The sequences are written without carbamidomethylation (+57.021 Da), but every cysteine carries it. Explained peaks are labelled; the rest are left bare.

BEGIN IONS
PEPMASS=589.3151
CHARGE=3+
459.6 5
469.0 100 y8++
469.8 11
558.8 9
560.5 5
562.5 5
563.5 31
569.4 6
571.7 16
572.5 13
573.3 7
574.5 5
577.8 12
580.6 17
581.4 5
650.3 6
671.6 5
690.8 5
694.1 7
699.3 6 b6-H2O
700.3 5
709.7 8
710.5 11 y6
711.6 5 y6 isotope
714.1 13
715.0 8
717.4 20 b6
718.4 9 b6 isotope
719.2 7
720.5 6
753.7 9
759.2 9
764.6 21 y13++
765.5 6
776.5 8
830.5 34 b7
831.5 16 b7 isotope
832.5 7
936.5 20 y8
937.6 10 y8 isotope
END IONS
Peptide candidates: {"THFSMLIPEVVDHIK": 0.99}
Modifications: none | Elemental formula: C81H128N20O22S | Theoretical neutral mass: 1764.9233 Da | Precursor error: +0.1 ppm | Backbone bonds with an ion: 4 of 14 | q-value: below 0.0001 | Measured neutral mass: 1764.923 Da

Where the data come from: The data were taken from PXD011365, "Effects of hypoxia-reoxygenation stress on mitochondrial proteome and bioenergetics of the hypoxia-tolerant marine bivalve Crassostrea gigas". Sample source (organism): Magallana gigas. Conditions of this sample: material: gill mitochondria; extract: phosphoprotein-enriched mitochondrial proteins. Proteins were subjected to digestion with trypsin. Fragment tolerance: 0.5 m/z.